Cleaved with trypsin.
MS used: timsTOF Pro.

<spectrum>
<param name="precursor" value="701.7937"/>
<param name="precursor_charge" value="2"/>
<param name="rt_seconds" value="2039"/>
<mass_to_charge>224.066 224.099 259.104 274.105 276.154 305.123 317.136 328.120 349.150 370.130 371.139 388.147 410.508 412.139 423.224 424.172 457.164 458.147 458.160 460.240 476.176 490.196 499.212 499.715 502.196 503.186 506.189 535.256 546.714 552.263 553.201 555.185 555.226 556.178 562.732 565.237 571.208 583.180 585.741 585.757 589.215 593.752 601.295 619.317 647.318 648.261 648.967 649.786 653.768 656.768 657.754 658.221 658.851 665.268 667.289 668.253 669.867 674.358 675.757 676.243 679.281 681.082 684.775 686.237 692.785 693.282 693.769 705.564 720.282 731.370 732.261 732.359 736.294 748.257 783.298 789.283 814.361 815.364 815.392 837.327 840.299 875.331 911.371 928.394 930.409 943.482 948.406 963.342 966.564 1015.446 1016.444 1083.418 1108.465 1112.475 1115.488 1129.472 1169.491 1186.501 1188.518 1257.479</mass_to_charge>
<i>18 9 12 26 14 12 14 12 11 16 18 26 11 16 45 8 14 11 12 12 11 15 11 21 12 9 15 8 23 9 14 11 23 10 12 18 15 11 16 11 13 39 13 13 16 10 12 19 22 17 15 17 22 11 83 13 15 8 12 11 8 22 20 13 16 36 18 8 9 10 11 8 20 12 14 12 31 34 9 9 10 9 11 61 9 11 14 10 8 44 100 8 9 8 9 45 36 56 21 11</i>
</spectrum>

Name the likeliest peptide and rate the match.
  SEGNSNFDEFEK, probability 0.99

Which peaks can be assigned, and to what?
276.154  y2+
423.224  y3+
552.263  y4+
667.289  y5+
814.361  y6+
928.394  y7+
1015.446  y8+
1129.472  y9+
565.237  y9++
1186.501  y10+
593.752  y10++
274.105  b3+
388.147  b4+
589.215  b6+
736.294  b7+
911.371  y7-NH3+
499.212  y8-H2O++
499.715  y8-NH3++
1112.475  y9-NH3+
1169.491  y10-NH3+
370.130  b4-H2O+
457.164  b5-H2O+
458.147  b5-NH3+
571.208  b6-H2O+
963.342  b9-NH3+
692.785  precursor-H2O++
693.282  precursor-NH3++
259.104  int(GNS)
349.150  int(SNF)
506.189  int(NFDE)

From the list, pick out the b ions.
b3, b4, b6 and b7.

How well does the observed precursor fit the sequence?
Error in ppm: +3.1 (calculated m/z 701.7915).